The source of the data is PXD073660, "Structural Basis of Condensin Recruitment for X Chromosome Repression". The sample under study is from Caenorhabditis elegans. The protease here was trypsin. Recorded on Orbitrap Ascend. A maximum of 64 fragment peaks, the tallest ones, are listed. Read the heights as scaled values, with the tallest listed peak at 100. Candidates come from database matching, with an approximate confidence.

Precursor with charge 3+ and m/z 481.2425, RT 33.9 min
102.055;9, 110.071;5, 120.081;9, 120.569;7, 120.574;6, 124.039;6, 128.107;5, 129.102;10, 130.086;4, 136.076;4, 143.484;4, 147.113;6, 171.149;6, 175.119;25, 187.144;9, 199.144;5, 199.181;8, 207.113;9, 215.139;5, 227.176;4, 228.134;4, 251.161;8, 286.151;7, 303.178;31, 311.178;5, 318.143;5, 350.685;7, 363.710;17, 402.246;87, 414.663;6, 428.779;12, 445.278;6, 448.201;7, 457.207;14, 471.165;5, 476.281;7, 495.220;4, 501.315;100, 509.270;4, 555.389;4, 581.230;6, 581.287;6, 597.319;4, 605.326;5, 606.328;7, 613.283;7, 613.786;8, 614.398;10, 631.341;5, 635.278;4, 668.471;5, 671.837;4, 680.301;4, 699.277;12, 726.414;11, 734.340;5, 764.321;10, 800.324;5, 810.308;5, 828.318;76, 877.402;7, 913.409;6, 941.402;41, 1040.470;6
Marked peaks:
- y1, 175.119
- y2, 303.178
- y3, 402.246
- y4, 501.315
- y4 2+, 251.161
- y5, 614.398
- b4, 471.165
- b6, 699.277
- b7, 828.318
- b7 2+, 414.663
- b8, 941.402
- b9, 1040.470
- y2-NH3, 286.151
- y6-NH3, 726.414
- y6-NH3 2+, 363.710
- b6-CH4SO, 635.278
- b7-CH4SO, 764.321
- b7-H2O, 810.308
- b8-CH4SO, 877.402
- a7, 800.324
- a8, 913.409
- int. VV-CO, 171.149
- int. VV, 199.144
- int. VQ, 228.134
- int. EHLD, 495.220
- immonium E, 102.055
- immonium H, 110.071
Sequence: GM(ox)EHLDEIVVQR
How sure: very likely, 95%
Next best: GMEH(ox)LDEIVVQR [long shot, 5%]
Modified residues: oxidation on M2 | Molecular formula: C60H100N18O21S | Monoisotopic mass: 1440.7031 Da | Matched intensity: 69% | Bond coverage: 7 of 11 | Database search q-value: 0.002 | Protein match: Mitotic chromosome and X-chromosome-associated protein mix-1 (mix-1, Q09591) | Residues: 90-101 | Organism: Caenorhabditis elegans | Neutral mass: 1440.706 Da | Termini: one end was not made by the enzyme | Order taken from the database: G1-H4, L5-D6